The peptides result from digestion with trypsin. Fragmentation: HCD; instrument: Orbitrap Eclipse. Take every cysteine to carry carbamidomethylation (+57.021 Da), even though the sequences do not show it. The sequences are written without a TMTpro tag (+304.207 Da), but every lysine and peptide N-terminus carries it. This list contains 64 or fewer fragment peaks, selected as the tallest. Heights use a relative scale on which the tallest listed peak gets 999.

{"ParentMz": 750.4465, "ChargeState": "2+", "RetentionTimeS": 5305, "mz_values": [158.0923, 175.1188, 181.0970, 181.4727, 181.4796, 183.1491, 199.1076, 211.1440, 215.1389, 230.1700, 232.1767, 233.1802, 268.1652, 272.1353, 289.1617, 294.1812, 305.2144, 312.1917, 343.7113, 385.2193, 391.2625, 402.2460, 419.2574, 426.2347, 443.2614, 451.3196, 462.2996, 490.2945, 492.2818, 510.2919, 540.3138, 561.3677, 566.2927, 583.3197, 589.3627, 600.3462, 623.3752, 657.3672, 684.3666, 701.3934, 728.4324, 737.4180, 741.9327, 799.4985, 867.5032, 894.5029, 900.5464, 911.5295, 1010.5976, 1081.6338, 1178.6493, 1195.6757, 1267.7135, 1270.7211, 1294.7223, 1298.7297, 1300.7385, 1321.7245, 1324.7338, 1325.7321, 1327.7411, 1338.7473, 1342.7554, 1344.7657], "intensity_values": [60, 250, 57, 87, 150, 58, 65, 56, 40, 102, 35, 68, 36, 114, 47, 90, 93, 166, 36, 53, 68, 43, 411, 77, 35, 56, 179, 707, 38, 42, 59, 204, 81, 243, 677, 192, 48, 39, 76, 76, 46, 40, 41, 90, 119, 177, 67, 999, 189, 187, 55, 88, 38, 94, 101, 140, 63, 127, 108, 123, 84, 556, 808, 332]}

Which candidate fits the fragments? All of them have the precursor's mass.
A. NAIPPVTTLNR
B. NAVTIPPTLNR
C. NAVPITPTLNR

The answer is C. Matched b and y fragment ions: 7 for A, 11 for B and 13 for C.

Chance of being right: 99%
Ion assignments:
m/z 911.5295: y8
m/z 490.2945: b2
m/z 589.3627: b3
m/z 419.2574: b1
m/z 175.1188: y1
m/z 583.3197: y5-NH3
m/z 561.3677: a3
m/z 600.3462: y5
m/z 1010.5976: y9
m/z 1081.6338: y10
m/z 462.2996: a2
m/z 894.5029: y8-NH3
m/z 312.1917: int(PIT)
m/z 272.1353: y2-NH3
m/z 305.2144: tag ion
m/z 799.4985: b5
m/z 294.1812: int(PIT-H2O)
m/z 426.2347: int(PTLN)
m/z 684.3666: y6-NH3
m/z 701.3934: y6
m/z 391.2625: a1
m/z 900.5464: b6
m/z 199.1076: int(TP)
m/z 158.0923: y1-NH3
m/z 183.1491: int(PI-CO)
m/z 181.0970: int(TP-H2O)
m/z 211.1440: int(PI)
m/z 385.2193: y3-NH3
m/z 623.3752: int(PITPTL)
m/z 289.1617: y2
m/z 402.2460: y3
m/z 510.2919: int(PITPT)
m/z 741.9327: precursor-NH3 2+
m/z 215.1389: int(IT)
m/z 268.1652: int(AVP)